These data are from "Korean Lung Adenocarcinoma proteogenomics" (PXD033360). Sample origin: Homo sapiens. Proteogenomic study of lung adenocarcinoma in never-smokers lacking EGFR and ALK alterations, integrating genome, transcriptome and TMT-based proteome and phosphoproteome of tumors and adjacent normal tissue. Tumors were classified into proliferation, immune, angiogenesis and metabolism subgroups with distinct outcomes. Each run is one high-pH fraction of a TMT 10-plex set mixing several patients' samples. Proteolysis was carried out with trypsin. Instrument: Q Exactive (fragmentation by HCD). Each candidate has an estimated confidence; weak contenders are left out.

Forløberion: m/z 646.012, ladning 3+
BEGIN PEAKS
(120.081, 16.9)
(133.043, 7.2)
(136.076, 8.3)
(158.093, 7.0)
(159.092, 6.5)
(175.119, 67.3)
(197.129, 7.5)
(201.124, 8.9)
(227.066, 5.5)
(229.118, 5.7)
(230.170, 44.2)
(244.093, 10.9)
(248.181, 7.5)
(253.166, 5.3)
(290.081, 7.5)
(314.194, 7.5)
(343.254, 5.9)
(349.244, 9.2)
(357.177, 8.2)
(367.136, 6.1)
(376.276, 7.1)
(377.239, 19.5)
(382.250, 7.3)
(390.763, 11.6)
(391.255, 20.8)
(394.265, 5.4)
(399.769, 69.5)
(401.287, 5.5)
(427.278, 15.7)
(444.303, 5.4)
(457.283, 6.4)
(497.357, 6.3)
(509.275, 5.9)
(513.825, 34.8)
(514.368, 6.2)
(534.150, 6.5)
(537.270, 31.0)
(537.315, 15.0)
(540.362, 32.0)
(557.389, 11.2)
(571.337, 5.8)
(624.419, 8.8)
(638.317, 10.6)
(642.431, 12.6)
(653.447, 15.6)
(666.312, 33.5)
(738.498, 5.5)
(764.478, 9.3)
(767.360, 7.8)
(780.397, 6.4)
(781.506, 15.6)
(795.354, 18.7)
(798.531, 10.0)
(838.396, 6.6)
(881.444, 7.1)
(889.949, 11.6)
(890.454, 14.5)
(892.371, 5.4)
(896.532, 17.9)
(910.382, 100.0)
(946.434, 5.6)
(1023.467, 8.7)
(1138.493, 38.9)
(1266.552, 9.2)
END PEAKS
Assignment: [TMT6plex]-FC[Carbamidomethyl]EEDIDQILLRR
Assignment confidence: very strong, 99%
Calculated mass: 1935.0087 Da
Bond coverage: 11 of 12
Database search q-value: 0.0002
Measured neutral mass: 1935.014 Da
Stretches of unproven order: L11-R12
Peaks accounted for: imm F (120.081), imm C(cam) (133.043), y1-NH3 (158.093), y1 (175.119), int(DI-CO) (201.124), int(DI) (229.118), cleaved tag (230.170), int(DQ) (244.093), int(C[Carbamidomethyl]E) (290.081), y2-NH3 (314.194), a1 (349.244), int(IDQ) (357.177), b1 (377.239), y6-NH3²⁺ (391.255), y6²⁺ (399.769), y3-NH3 (427.278), y3 (444.303), y7²⁺ (457.283), a2 (509.275), y8²⁺ (513.825), int(C[Carbamidomethyl]EED) (534.150), b2 (537.270), y4-NH3 (540.362), y4 (557.389), y9²⁺ (571.337), a3 (638.317), y5-NH3 (653.447), b3 (666.312), a4 (767.360), y12²⁺ (780.397), y6-NH3 (781.506), b4 (795.354), y6 (798.531), b5-H2O (892.371), y7-NH3 (896.532), b5 (910.382), b6 (1023.467), b7 (1138.493), b8 (1266.552)